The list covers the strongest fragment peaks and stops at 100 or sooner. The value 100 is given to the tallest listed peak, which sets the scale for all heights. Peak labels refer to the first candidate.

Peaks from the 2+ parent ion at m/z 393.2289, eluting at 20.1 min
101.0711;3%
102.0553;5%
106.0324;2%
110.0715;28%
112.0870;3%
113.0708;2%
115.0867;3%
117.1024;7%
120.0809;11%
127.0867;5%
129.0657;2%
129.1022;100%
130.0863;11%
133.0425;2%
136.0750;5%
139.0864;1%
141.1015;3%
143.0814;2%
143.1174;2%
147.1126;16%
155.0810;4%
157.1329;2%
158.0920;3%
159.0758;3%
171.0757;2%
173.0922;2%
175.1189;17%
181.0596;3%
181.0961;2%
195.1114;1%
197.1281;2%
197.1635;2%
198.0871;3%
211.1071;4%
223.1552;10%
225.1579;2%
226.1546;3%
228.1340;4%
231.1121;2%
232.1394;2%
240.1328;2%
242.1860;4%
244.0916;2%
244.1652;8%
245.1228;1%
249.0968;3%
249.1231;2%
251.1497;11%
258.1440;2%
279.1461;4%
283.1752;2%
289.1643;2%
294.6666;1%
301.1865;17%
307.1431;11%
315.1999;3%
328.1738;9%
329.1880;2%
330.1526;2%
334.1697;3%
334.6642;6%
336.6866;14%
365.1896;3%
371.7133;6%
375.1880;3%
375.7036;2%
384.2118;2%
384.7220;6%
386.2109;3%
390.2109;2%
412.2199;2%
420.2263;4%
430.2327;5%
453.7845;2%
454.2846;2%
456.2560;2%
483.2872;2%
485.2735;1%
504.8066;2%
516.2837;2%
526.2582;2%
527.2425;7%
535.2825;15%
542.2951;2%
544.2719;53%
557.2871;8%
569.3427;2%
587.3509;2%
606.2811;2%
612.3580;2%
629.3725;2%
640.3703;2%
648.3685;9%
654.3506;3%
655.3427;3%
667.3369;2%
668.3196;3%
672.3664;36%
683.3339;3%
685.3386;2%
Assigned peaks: 147.1126 is y1 +K, 244.1652 is y2 +P, 301.1865 is y3 +G, 430.2327 is y4 +E, 544.2719 is y5 +N, 672.3664 is y6 +K, 336.6866 is y6^2, 242.1860 is b2 +LK, 485.2735 is b4 +NE, 542.2951 is b5 +G, 129.1022 is y1-H2O, 130.0863 is y1-NH3, 226.1546 is y2-H2O, 283.1752 is y3-H2O, 412.2199 is y4-H2O, 526.2582 is y5-H2O, 527.2425 is y5-NH3, 654.3506 is y6-H2O, 655.3427 is y6-NH3, 328.1738 is y6-NH3^2, 225.1579 is b2-NH3, 102.0553 is imm(E)
Proposed peptide: LKNEGPK
Reliability: 0.99
Formula: C34H60N10O11
Matched intensity: 51%
Cleavages seen: 6 of 6
Protein: Tricarboxylate transport protein, mitochondrial (Slc25a1, Q8JZU2)
Protein positions: 267-273
Taxon: Mus musculus
Termini: one end was not made by the enzyme
Order not fixed by the main ion series: none

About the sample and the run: Taxonomy: Mus musculus. Sample details: genotype: wild type; material: bladder; extract: integral membrane fraction (carbonate-extracted); time: adult. The peptides come from proteins digested with trypsin.